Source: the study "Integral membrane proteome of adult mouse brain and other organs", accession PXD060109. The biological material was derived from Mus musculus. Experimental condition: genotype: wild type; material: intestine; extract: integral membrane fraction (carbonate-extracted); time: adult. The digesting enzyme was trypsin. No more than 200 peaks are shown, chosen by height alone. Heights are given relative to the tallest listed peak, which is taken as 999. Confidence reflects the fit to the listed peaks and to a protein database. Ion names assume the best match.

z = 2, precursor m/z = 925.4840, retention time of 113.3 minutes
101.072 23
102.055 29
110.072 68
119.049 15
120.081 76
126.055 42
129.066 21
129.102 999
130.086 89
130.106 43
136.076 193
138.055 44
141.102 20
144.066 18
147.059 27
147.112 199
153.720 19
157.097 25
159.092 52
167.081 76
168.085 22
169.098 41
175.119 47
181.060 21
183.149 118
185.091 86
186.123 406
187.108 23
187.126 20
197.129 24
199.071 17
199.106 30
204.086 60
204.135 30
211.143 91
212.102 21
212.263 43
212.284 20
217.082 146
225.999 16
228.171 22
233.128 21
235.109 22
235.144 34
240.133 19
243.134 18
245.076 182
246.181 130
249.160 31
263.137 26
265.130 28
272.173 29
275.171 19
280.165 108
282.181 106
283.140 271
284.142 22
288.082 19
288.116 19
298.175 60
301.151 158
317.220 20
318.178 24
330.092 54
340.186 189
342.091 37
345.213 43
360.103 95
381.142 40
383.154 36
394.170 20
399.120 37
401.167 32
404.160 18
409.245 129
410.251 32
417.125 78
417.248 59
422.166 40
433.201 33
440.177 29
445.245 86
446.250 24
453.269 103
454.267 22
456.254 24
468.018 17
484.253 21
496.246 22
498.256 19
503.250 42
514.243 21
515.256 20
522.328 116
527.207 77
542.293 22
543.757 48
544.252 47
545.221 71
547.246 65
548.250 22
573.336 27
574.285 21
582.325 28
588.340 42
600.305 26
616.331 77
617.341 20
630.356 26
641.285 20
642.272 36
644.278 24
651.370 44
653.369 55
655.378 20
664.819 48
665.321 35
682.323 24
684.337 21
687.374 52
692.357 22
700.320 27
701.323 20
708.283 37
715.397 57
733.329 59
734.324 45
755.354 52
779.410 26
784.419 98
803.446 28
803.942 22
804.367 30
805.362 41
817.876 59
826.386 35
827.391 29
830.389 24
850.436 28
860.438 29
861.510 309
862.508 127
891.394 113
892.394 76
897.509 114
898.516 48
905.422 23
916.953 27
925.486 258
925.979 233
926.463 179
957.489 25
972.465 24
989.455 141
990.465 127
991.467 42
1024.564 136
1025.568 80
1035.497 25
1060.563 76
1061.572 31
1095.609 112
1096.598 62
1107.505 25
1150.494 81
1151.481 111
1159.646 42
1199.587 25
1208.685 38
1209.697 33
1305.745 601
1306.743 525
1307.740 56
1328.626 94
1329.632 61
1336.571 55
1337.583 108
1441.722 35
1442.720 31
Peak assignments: y1 +K = 147.112 | y2 +V = 246.181 | y3 +Y = 409.245 | y4 +I = 522.328 | y5 +E = 651.370 | y7 +PL = 861.510 | y8 +Y = 1024.564 | y9 +A = 1095.609 | y10 +L = 1208.685 | y11 +P = 1305.745 | y11^2 = 653.369 | y14^2 +N[Deamidated]GK = 803.446 | b2 +DE = 245.076 | b3 +N[Deamidated] = 360.103 | b4 +G = 417.125 | b5 +K = 545.221 | b6 +P = 642.272 | b7 +L = 755.354 | b8 +A = 826.386 | b9 +Y = 989.455 | b10^2 +P = 543.757 | b11 +L = 1199.587 | b11^2 = 600.305 | b12 +E = 1328.626 | b12^2 = 664.819 | b13 +I = 1441.722 | y1-18 = 129.102 | y1-17 = 130.086 | y2-18 = 228.171 | b3-18 = 342.091 | b4-18 = 399.120 | b5-18 = 527.207 | a2 = 217.082 | parent-17^2 = 916.953 | parent^2 = 925.486 | int PLA = 282.181 | int N[Deamidated]GK = 301.151 | int PLE = 340.186 | int PLAY = 445.245 | int PLEI = 453.269 | int YPLE = 503.250 | int PLAYP = 542.293 | int PLEIY = 616.331 | int PLAYPL = 655.378 | int PLEIYV = 715.397 | imm. E = 102.055 | imm. Y = 136.076 | y1-18 isotope = 130.106 | y3 isotope = 410.251 | int PLAY isotope = 446.250 | b12^2 isotope = 665.321 | y14^2 isotope = 803.942 | b8 isotope = 827.391 | y7 isotope = 862.508 | parent^2 isotope = 925.979 | b9 isotope = 990.465 | b9 2nd isotope = 991.467 | y8 isotope = 1025.568 | y10 isotope = 1209.697 | y11 isotope = 1306.743 | y11 2nd isotope = 1307.740 | b12 isotope = 1329.632 | b13 isotope = 1442.720
Proposed sequence: DEN[Deamidated]GKPLAYPLEIYVK
Confidence: very strong, 99%
Lower-ranked matches: none
Modifications: deamidation on N3
Elemental formula: C86H132N18O27
Monoisotopic mass: 1848.9509 Da
Precursor mass error: +1.4 ppm
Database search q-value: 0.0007
Protein match: Cadherin-17 (Cdh17, Q9R100)
Neutral mass: 1848.953 Da
Order not fixed by the main ion series: D1-E2